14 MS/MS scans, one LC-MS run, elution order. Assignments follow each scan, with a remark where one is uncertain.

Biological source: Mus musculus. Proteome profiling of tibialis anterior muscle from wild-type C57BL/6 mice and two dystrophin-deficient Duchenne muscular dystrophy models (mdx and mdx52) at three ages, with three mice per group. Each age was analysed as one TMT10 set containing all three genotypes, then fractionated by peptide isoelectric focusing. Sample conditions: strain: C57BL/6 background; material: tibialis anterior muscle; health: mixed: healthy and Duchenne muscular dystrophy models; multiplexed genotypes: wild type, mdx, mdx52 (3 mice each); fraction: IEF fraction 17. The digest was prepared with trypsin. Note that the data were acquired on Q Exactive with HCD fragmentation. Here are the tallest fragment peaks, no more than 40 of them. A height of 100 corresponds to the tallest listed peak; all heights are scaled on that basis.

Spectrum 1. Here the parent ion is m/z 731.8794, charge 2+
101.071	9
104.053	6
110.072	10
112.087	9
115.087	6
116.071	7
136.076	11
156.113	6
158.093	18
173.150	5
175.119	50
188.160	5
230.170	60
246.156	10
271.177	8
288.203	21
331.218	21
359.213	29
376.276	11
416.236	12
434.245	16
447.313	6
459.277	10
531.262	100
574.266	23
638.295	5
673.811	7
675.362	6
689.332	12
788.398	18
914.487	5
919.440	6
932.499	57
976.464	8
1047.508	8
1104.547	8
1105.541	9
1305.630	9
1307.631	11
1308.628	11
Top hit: no confident match

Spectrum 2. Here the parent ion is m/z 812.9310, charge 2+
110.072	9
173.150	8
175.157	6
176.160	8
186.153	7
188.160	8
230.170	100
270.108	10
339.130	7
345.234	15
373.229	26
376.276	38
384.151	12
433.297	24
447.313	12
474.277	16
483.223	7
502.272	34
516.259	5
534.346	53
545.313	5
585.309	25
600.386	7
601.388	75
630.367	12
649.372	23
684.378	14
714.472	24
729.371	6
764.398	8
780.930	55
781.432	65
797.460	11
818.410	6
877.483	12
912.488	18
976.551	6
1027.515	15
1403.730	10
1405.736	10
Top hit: (tmt)-E(me)EM(ox)VLDDSAK(tmt), probability 90%
Mass error: +2.7 ppm
Intensity explained: 67%
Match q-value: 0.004
Order not fixed by the main ion series: none
Annotated peaks: {"230.17": "intact tag", "345.23": "a1", "373.23": "b1", "376.28": "y1", "447.31": "y2", "474.28": "a2", "502.27": "b2", "534.35": "y3", "585.31": "b3-CH4SO", "649.37": "y4", "684.38": "b4-CH4SO", "764.40": "y5", "780.93": "p-CH4SO(2+)", "781.43": "p-CH4SO(2+)+i", "797.46": "b5-CH4SO", "877.48": "y6", "912.49": "b6-CH4SO", "976.55": "y7", "1027.52": "b7-CH4SO"}

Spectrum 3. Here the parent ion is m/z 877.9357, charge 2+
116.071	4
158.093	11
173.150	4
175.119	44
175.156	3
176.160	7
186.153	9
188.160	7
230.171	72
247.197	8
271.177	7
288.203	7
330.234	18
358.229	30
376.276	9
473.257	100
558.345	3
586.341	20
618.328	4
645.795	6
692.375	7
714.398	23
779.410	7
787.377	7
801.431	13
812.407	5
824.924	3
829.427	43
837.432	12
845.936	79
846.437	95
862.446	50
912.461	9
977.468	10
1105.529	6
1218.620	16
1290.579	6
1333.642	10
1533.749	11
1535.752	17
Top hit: (tmt)-QDLQDM(ox)SQM(diox)ILR, probability 85%
Mass error: +1.5 ppm
Intensity explained: 86%
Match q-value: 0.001
Order not fixed by the main ion series: Q8-I10
Annotated peaks: {"158.09": "y1-NH3", "175.12": "y1", "230.17": "intact tag", "271.18": "y2-NH3", "288.20": "y2", "330.23": "a1", "358.23": "b1", "473.26": "b2", "558.35": "a3", "586.34": "b3", "692.38": "y5", "714.40": "b4", "779.41": "y6", "801.43": "a5", "812.41": "b5-NH3", "829.43": "b5", "845.94": "p-CH4SO(2+)", "846.44": "p-CH4SO(2+)+i", "862.45": "y7-CH4SO", "912.46": "b6-CH4SO", "977.47": "y8-CH4SO", "1105.53": "y9-CH4SO", "1218.62": "y10-CH4SO", "1290.58": "b9-CH4SO", "1333.64": "y11-CH4SO"}

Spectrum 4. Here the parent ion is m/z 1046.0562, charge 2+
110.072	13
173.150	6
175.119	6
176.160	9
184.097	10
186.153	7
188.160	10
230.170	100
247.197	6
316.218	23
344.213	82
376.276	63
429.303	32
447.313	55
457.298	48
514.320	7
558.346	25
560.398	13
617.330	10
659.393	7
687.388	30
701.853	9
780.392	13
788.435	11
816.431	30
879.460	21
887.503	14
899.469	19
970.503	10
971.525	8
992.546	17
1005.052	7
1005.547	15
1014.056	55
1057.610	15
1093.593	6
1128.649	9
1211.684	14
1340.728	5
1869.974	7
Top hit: (tmt)-NLTEEM(ox)AGLD(-h2o)ETIAK(tmt), probability 70%; alternatively (tmt)-NLTEEM(ox)AGLDE(-h2o)TIAK(tmt), probability 10%; alternatively (tmt)-NLTEEM(ox)AGLDET(-h2o)IAK(tmt), probability 10%
The doubt is over which residue is modified.
Annotated peaks (best match): {"230.17": "intact tag", "316.22": "a1", "344.21": "b1", "376.28": "y1", "429.30": "a2", "447.31": "y2", "457.30": "b2", "558.35": "b3", "560.40": "y3", "659.39": "a4", "687.39": "b4", "788.44": "a5", "816.43": "b5", "887.50": "y6", "899.47": "b6-CH4SO", "970.50": "b7-CH4SO", "1014.06": "p-CH4SO(2+)", "1057.61": "y8", "1128.65": "y9", "1211.68": "y10-CH4SO", "1340.73": "y11-CH4SO"}

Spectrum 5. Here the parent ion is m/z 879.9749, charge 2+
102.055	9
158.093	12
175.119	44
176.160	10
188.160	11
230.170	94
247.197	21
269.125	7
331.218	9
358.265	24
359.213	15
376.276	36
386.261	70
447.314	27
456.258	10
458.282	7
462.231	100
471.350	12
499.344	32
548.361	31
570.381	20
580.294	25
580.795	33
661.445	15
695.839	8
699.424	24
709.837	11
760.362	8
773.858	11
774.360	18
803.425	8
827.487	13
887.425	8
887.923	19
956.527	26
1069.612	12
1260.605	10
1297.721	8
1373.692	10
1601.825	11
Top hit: (tmt)-RVAE(me)QELLDASER, probability 75%; alternatively (tmt)-R(me)VAEQELLDASER, probability 10%
The doubt is over which residue is modified.
Annotated peaks (best match): {"102.06": "imm. E", "158.09": "y1-NH3", "175.12": "y1", "230.17": "intact tag", "462.23": "y4", "699.42": "b4", "803.43": "y7", "827.49": "b5", "956.53": "b6", "1069.61": "b7", "1297.72": "b9", "1373.69": "y12"}

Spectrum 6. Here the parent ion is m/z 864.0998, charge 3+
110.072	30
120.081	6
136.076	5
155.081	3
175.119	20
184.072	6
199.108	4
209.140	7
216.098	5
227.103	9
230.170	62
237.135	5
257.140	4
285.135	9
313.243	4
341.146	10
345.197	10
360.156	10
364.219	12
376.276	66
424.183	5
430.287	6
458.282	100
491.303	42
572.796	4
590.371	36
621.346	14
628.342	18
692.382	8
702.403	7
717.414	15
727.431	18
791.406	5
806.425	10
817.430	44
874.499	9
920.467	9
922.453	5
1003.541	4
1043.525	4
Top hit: (tmt)-K(succ)PFDPENTEEAEFHVDK(tmt), probability 90%
Mass error: +5.2 ppm
Intensity explained: 78%
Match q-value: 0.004
Order not fixed by the main ion series: P2-F3, P5-E6, N7-A11
Annotated peaks: {"110.07": "imm. H", "120.08": "imm. F", "199.11": "internal-PE-CO", "209.14": "internal-HV-CO", "216.10": "internal-NT", "227.10": "internal-PE", "230.17": "intact tag", "237.14": "internal-HV", "257.14": "internal-FH-CO", "285.14": "internal-FH", "341.15": "internal-PEN", "360.16": "internal-PFD", "364.22": "y4(2+)", "376.28": "y1", "430.29": "a1", "458.28": "b1", "491.30": "y2", "590.37": "y3", "702.40": "b3", "727.43": "y4", "817.43": "b4", "874.50": "y5", "1003.54": "y6", "1043.53": "b6"}

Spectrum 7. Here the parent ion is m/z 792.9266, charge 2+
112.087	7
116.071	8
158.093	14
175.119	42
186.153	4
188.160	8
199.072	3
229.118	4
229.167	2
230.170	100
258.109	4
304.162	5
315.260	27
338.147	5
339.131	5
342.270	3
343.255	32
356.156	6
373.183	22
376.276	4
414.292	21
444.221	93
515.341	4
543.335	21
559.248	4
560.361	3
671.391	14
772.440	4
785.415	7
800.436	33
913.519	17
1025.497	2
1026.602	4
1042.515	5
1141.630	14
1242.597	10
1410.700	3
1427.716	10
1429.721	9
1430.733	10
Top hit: (tmt)-IAEQELLDAS(-h2o)ER, probability 85%
Mass error: +1.8 ppm
Intensity explained: 87%
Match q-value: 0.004
Order not fixed by the main ion series: none
Annotated peaks: {"112.09": "imm. R-NH3", "158.09": "y1-NH3", "175.12": "y1", "199.07": "internal-S(-h2o)E", "229.12": "internal-LD", "230.17": "intact tag", "258.11": "internal-EQ", "304.16": "y2", "315.26": "a1", "343.26": "b1", "356.16": "y3-NH3", "373.18": "y3", "414.29": "b2", "444.22": "y4", "515.34": "a3", "543.34": "b3", "559.25": "y5", "671.39": "b4", "772.44": "a5", "785.42": "y7", "800.44": "b5", "913.52": "b6", "1025.50": "y9-NH3", "1026.60": "b7", "1042.52": "y9", "1141.63": "b8", "1242.60": "y11"}

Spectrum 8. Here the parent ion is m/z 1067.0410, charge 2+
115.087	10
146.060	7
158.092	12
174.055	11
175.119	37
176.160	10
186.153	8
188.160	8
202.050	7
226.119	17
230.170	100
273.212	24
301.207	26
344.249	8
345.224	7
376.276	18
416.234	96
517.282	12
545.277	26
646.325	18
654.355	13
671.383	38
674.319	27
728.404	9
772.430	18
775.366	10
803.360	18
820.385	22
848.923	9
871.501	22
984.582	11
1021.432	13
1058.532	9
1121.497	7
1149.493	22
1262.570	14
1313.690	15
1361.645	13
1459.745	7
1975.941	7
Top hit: (tmt)-ADEEEW(diox)QIVTPQTGLR, probability 90%
Mass error: +4.0 ppm
Intensity explained: 82%
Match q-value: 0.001
Order not fixed by the main ion series: P11-T13, G14-L15
Annotated peaks: {"158.09": "y1-NH3", "175.12": "y1", "226.12": "internal-PQ", "230.17": "intact tag", "273.21": "a1", "301.21": "b1", "345.22": "y3", "416.23": "b2", "517.28": "a3", "545.28": "b3", "646.33": "a4", "654.36": "y6-NH3", "671.38": "y6", "674.32": "b4", "772.43": "y7", "775.37": "a5", "803.36": "b5", "871.50": "y8", "984.58": "y9", "1021.43": "b6", "1058.53": "p-NH3(2+)", "1121.50": "a7", "1149.49": "b7", "1262.57": "b8", "1313.69": "y11-NH3", "1361.65": "b9", "1459.75": "y12"}

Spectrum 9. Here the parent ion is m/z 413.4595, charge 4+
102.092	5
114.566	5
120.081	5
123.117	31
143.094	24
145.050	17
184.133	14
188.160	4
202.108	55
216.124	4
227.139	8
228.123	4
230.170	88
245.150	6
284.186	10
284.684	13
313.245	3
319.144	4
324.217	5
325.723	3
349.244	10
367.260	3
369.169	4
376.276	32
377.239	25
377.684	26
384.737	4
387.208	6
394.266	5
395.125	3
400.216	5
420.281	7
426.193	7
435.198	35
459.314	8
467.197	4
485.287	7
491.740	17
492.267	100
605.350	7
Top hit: (tmt)-FDILDQEM(ox)K(tmt), carrying a calcium ion in place of two protons (+37.947 Da) at an undetermined site, probability 90%
Annotated peaks: {"120.08": "imm. F", "230.17": "intact tag", "349.24": "a1", "376.28": "y1", "377.24": "b1", "435.20": "y5-CH4SO(2+)", "459.31": "y2-CH4SO", "467.20": "y5(2+)", "492.27": "b2", "605.35": "b3"}

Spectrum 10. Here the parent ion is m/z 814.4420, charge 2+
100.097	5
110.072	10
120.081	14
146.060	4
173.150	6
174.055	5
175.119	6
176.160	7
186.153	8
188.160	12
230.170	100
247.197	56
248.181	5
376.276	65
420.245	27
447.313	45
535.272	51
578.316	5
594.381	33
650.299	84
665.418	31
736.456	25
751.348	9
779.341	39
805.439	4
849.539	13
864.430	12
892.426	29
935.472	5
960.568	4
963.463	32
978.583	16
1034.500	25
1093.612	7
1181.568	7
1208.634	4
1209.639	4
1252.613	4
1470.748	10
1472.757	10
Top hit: (tmt)-W(kyn)DDELAAFAK(tmt), probability 90%
Mass error: +2.2 ppm
Intensity explained: 82%
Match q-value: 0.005
Order not fixed by the main ion series: none
Annotated peaks: {"120.08": "imm. F", "230.17": "intact tag", "376.28": "y1", "420.25": "b1", "447.31": "y2", "535.27": "b2", "594.38": "y3", "650.30": "b3", "665.42": "y4", "736.46": "y5", "751.35": "a4", "779.34": "b4", "805.44": "p-H2O(2+)", "849.54": "y6", "864.43": "a5", "892.43": "b5", "935.47": "a6", "960.57": "y7-H2O", "963.46": "b6", "978.58": "y7", "1034.50": "b7", "1093.61": "y8", "1181.57": "b8", "1208.63": "y9", "1209.64": "y9+i", "1252.61": "b9"}

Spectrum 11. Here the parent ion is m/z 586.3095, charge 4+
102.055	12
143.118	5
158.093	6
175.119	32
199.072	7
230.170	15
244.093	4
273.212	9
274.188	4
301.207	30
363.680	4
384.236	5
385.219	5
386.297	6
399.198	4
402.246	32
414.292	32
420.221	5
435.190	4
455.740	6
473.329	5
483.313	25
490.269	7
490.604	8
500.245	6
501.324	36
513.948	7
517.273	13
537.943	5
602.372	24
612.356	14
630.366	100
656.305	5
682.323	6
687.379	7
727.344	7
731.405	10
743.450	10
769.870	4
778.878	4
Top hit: (tmt)-ALSEIAGITLPYDTLDQVR and a calcium ion in place of two protons (+37.947 Da), position not fixed by the fragments, probability 85%
Annotated peaks: {"102.06": "imm. E", "158.09": "y1-NH3", "175.12": "y1", "230.17": "intact tag", "244.09": "internal-DQ", "273.21": "a1", "274.19": "y2", "301.21": "b1", "384.24": "y3-H2O", "385.22": "y3-NH3", "386.30": "a2", "402.25": "y3", "414.29": "b2", "473.33": "a3", "483.31": "b3-H2O", "500.25": "y4-NH3", "501.32": "b3", "517.27": "y4", "602.37": "a4", "612.36": "b4-H2O", "630.37": "b4", "731.41": "y6", "743.45": "b5"}

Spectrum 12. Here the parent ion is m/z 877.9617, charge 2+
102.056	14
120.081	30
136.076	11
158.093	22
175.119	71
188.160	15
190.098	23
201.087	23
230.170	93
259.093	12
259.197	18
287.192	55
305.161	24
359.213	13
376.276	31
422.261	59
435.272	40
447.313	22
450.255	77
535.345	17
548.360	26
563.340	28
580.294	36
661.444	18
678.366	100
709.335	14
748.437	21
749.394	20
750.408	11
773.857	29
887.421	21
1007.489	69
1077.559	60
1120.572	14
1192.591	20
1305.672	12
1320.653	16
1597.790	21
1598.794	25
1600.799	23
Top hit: (tmt)-GYIDAEELAEIFR, probability 99%
Mass error: -0.1 ppm
Intensity explained: 72%
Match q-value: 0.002
Order not fixed by the main ion series: A5-E7, A9-E10, I11-F12
Annotated peaks: {"102.06": "imm. E", "120.08": "imm. F", "136.08": "imm. Y", "158.09": "y1-NH3", "175.12": "y1", "201.09": "internal-AE", "230.17": "intact tag", "259.09": "internal-EE", "259.20": "a1", "287.19": "b1", "305.16": "y2-NH3", "422.26": "a2", "435.27": "y3", "450.26": "b2", "535.35": "a3", "563.34": "b3", "678.37": "b4", "748.44": "y6", "1007.49": "b7", "1077.56": "y9", "1120.57": "b8", "1192.59": "y10", "1305.67": "y11", "1320.65": "b10"}

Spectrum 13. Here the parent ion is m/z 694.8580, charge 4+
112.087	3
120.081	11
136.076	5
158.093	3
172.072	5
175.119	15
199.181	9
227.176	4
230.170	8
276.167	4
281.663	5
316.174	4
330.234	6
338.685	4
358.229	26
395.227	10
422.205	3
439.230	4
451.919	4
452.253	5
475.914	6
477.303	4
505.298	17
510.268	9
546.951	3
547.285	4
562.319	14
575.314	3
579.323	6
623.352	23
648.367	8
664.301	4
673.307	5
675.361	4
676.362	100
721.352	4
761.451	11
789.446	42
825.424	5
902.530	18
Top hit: (tmt)-QFGNILILSGDVNLAESDLAYTR, carrying a calcium ion in place of two protons (+37.947 Da) at an undetermined site, probability 90%
Annotated peaks: {"112.09": "imm. R-NH3", "120.08": "imm. F", "136.08": "imm. Y", "158.09": "y1-NH3", "172.07": "internal-GN", "175.12": "y1", "199.18": "internal-IL-CO", "227.18": "internal-IL", "230.17": "intact tag", "276.17": "y2", "330.23": "a1", "358.23": "b1", "422.21": "y3-NH3", "439.23": "y3", "477.30": "a2", "505.30": "b2", "510.27": "y4", "562.32": "b3", "623.35": "y5", "648.37": "a4", "676.36": "b4", "721.35": "y6-NH3", "761.45": "a5", "789.45": "b5", "902.53": "b6"}

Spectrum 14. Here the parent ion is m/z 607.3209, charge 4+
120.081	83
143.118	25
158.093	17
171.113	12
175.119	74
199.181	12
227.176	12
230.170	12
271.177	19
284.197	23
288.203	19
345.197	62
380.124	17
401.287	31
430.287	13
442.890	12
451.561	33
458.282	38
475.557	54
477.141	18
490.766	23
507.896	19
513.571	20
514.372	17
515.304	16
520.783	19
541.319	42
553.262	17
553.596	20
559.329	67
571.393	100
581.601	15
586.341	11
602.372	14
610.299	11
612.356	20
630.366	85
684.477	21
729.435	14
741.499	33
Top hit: (tmt)-DLTAVSNNAGVDNFGLGLLLR plus a calcium ion in place of two protons (+37.947 Da), site not determined, probability 90%
Annotated peaks: {"120.08": "imm. F", "143.12": "internal-AV-CO", "158.09": "y1-NH3", "171.11": "internal-AV", "175.12": "y1", "199.18": "internal-LL-CO", "227.18": "internal-LL", "230.17": "intact tag", "271.18": "y2-NH3", "284.20": "internal-LGL", "288.20": "y2", "345.20": "b1", "401.29": "y3", "430.29": "a2", "458.28": "b2", "514.37": "y4", "541.32": "b3-H2O", "559.33": "b3", "571.39": "y5", "602.37": "a4", "612.36": "b4-H2O", "630.37": "b4", "684.48": "y6", "729.44": "b5", "741.50": "y7"}